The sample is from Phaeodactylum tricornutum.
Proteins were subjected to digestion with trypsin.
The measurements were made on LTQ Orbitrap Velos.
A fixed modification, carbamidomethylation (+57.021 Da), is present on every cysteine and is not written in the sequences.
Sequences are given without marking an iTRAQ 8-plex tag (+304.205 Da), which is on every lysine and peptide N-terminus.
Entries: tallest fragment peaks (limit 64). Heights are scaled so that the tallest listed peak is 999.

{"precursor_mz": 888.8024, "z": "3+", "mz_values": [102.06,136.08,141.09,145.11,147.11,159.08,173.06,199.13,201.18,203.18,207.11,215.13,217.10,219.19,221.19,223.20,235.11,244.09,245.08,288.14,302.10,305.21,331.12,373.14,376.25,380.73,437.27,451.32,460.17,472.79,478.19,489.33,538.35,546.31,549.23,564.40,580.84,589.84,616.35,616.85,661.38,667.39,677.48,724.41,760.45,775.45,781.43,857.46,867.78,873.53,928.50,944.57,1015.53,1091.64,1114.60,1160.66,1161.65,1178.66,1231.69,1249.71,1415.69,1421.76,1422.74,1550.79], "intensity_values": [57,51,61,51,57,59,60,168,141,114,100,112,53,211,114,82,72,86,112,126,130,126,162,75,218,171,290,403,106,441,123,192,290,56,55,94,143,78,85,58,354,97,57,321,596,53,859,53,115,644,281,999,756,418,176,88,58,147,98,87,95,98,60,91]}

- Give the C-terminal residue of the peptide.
  Lysine (K).

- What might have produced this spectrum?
  1. AIGDVLAFSAGDEVSFGGESK	secure, 99%

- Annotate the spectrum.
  {"102.06": "Imm-E", "159.08": "internal SA", "207.11": "internal FS-CO", "217.10": "internal FS-H2O", "235.11": "internal FS", "244.09": "internal AGD", "245.08": "internal DE", "302.10": "internal GDE", "305.21": "tag ion", "331.12": "internal SAGD", "373.14": "internal AGDE", "376.25": "b1", "451.32": "y1", "489.33": "b2", "538.35": "y2", "661.38": "b4", "667.39": "y3", "724.41": "y4", "760.45": "b5", "781.43": "y5", "873.53": "b6", "928.50": "y6", "944.57": "b7", "1015.53": "y7", "1091.64": "b8", "1114.60": "y8", "1160.66": "b9-H2O", "1178.66": "b9", "1231.69": "b10-H2O", "1249.71": "b10", "1415.69": "y11", "1421.76": "b12", "1550.79": "b13"}

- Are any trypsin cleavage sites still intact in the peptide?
  Zero missed sites.